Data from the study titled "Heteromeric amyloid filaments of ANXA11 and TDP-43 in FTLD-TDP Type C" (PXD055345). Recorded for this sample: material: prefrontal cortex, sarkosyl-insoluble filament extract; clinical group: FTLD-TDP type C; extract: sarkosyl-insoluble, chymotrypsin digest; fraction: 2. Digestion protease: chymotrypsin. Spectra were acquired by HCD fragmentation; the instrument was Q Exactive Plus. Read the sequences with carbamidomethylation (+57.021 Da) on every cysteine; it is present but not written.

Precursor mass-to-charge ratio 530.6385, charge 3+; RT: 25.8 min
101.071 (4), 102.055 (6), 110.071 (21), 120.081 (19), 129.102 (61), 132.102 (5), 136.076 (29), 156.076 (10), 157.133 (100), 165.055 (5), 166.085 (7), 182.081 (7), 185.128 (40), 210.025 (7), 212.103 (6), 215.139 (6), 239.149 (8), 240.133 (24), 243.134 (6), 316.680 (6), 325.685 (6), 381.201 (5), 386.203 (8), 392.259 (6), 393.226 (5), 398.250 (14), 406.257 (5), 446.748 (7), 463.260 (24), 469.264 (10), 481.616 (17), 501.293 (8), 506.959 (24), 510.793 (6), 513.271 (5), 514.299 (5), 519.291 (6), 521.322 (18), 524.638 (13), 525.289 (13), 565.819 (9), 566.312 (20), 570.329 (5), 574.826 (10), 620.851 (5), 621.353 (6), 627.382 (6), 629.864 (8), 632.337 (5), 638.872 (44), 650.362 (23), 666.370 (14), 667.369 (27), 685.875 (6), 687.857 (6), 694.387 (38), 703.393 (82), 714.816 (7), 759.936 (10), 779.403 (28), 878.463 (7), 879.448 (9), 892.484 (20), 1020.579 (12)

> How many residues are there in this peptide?
13 residues long.

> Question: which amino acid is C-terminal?
That is phenylalanine (F).

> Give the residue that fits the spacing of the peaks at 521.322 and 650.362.
The interval measures 129.040 and matches glutamate (E), residue mass 129.043.

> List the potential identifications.
ALEKQKLEEKRAF
Estimated confidence: 99%
Competing matches: none found

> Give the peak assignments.
101.07 [imm. Q], 102.06 [imm. E], 120.08 [imm. F], 157.13 [a2], 166.09 [y1], 185.13 [b2], 215.14 [int. LE-CO], 243.13 [int. LE], 316.68 [y5-H2O++], 325.69 [y5++], 381.20 [y6-H2O++], 386.20 [int. EKQ], 393.23 [y3], 406.26 [b7++], 446.75 [y7++], 469.26 [y11+++], 506.96 [y12+++], 510.79 [y8++], 514.30 [int. EKQK], 521.32 [y4], 524.64 [precursor-H2O+++], 565.82 [y9-H2O++], 566.31 [y9-NH3++], 570.33 [b5], 574.83 [y9++], 629.86 [y10-H2O++], 638.87 [y10++], 650.36 [y5], 694.39 [y11-H2O++], 703.39 [y11++], 759.94 [y12++], 779.40 [y6], 892.48 [y7], 1020.58 [y8]